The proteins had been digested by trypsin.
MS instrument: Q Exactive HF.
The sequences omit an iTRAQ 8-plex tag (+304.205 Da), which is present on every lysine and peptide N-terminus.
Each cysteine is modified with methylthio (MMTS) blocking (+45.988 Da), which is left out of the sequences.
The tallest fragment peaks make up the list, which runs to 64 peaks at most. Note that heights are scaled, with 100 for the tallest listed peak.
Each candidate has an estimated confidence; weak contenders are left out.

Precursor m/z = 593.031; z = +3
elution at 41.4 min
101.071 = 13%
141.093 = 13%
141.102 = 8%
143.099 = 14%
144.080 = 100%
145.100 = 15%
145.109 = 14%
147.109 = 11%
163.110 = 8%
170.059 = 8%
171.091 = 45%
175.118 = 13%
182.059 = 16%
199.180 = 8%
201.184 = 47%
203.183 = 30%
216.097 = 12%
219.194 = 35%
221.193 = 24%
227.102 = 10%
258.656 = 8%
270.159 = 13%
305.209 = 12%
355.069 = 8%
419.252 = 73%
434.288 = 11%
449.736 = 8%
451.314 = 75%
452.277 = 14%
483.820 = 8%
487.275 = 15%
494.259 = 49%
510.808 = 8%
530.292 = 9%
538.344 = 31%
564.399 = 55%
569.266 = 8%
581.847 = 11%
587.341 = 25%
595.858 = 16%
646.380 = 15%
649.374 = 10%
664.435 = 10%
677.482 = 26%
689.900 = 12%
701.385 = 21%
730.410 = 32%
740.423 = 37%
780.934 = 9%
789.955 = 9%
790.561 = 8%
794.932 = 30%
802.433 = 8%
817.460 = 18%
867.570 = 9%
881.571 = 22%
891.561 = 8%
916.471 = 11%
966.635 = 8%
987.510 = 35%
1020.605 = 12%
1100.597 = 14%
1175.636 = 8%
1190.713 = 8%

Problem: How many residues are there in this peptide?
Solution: 11 amino acid residues.

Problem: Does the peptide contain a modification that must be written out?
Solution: Nope.

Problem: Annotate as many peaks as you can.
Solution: 451.314 is y1 +K; 564.399 is y2 +L; 677.482 is y3 +I; 790.561 is y4 +L; 419.252 is b1 +N; 587.341 is b3 +PA; 701.385 is b4 +N; 802.433 is b5 +T; 916.471 is b6 +N; 987.510 is b7 +A; 1100.597 is b8 +L; 434.288 is y1-NH3; 569.266 is internal PANTNA; 305.209 is tag ion

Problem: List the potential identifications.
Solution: NPANTNALILK
Probability correct: 99%
Lower-ranked matches: none

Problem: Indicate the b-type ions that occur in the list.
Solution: b1, b3, b4, b5, b6, b7 and b8.

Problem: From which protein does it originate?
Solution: Malate dehydrogenase (CFC21_006430, A0A9R1DBY9), residues 133 to 143; the same sequence is also encoded elsewhere (other genes: 4).

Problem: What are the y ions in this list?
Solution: y1, y2, y3 and y4.

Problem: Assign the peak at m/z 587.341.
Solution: You are looking at b3 at m/z 587.341, which corresponds to the first 3 residues (NPA), charge 1+.